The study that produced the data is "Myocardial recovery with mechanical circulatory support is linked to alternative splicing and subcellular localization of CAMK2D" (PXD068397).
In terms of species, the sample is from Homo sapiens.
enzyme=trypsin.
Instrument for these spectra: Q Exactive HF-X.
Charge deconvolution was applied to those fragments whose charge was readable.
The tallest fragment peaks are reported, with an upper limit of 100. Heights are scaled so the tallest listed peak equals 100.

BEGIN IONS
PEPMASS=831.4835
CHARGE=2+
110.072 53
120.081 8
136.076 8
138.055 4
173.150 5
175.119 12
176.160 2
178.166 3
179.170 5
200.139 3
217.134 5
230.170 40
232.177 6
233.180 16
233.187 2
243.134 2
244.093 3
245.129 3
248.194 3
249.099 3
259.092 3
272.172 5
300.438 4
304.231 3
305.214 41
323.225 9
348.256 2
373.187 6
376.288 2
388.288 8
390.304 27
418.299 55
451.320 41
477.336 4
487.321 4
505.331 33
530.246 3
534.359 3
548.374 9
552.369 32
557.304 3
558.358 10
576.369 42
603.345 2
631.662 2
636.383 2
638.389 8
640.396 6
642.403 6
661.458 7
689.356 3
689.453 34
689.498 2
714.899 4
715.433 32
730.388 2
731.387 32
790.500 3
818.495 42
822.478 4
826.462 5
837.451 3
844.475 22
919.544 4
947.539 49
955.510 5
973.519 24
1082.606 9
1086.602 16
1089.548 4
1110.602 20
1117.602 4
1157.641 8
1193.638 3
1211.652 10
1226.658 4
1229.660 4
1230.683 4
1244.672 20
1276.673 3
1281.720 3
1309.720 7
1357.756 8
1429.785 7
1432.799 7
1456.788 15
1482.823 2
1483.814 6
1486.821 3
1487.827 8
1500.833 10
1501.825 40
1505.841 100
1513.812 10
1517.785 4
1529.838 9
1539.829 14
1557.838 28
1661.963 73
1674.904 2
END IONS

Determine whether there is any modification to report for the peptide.
Yes, record a TMTpro tag on the N-terminus and a TMTpro tag on K9.

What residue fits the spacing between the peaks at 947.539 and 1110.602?
The match is tyrosine (Y): gap 163.063, residue mass 163.063.

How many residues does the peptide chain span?
Residue count: 9.

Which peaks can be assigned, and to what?
y1 +K[TMTpro] = 451.32 | y2 +T = 552.37 | y3 +Y = 715.43 | y4 +E = 844.48 | y5 +E = 973.52 | y6 +L = 1086.60 | y7 +A = 1157.64 | y8 +S = 1244.67 | b1 +[TMTpro]-L = 418.30 | b2 +S = 505.33 | b3 +A = 576.37 | b4 +L = 689.45 | b5 +E = 818.50 | b6 +E = 947.54 | b7 +Y = 1110.60 | b8 +T = 1211.65 | y2-H2O = 534.36 | y4-H2O = 826.46 | y5-H2O = 955.51 | y8-H2O = 1226.66 | b2-H2O = 487.32 | b3-H2O = 558.36 | b8-H2O = 1193.64 | a1 = 390.30 | a2 = 477.34 | a3 = 548.37 | a4 = 661.46 | a5 = 790.50 | a6 = 919.54 | a7 = 1082.61 | precursor-H2O²⁺ = 822.48 | precursor = 1661.96 | int LE = 243.13 | int EE = 259.09 | imm. Y = 136.08 | cleaved tag = 305.21

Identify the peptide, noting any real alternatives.
[TMTpro]-LSALEEYTK[TMTpro] (99%)

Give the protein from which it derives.
Apolipoprotein A-I (APOA1, P02647), residues 254 to 262.

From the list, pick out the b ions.
b1, b2, b3, b4, b5, b6, b7 and b8.